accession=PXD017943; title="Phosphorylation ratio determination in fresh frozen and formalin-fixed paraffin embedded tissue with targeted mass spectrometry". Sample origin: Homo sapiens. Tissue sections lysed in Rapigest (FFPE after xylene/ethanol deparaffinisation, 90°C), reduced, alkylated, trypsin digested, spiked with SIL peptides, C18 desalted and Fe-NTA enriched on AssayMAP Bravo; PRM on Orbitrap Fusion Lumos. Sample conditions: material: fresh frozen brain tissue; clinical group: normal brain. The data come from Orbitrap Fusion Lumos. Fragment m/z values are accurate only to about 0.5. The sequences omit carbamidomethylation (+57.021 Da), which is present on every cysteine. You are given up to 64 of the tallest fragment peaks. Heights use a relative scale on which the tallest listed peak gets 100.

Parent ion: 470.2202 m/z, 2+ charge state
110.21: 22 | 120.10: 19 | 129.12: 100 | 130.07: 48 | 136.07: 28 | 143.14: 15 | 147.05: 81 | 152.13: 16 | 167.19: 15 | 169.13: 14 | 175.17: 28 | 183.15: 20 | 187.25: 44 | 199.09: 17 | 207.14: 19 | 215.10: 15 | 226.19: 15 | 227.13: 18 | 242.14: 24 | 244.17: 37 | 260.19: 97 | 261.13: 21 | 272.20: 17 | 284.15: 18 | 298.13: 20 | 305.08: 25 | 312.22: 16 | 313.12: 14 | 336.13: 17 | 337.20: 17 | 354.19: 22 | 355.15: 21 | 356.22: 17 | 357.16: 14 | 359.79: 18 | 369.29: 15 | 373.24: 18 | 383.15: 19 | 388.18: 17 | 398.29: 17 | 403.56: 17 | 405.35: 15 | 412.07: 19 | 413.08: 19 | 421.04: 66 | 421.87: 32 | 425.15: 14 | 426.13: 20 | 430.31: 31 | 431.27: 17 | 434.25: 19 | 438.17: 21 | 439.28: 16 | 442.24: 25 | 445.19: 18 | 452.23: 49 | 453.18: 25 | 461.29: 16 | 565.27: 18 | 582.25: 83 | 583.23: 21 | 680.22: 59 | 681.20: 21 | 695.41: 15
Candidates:
#1 HS(ph)FIDLK	95%
Elemental formula: C40H63N10O14P
Theoretical neutral mass: 938.4263 Da
Matched intensity: 43%
Identified fragments: 129.12: y1-H2O, 260.19: y2, 582.25: b5-H3PO4, 147.05: y1, 421.04: precursor-H3PO4++, 680.22: b5, 452.23: b3, 305.08: b2, 242.14: y2-H2O, 354.19: b3-H3PO4, 583.23: b5-H3PO4 M+1, 681.20: b5 M+1, 207.14: b2-H3PO4, 120.10: imm(F), 565.27: b4, 461.29: precursor-H2O++, 695.41: b6-H3PO4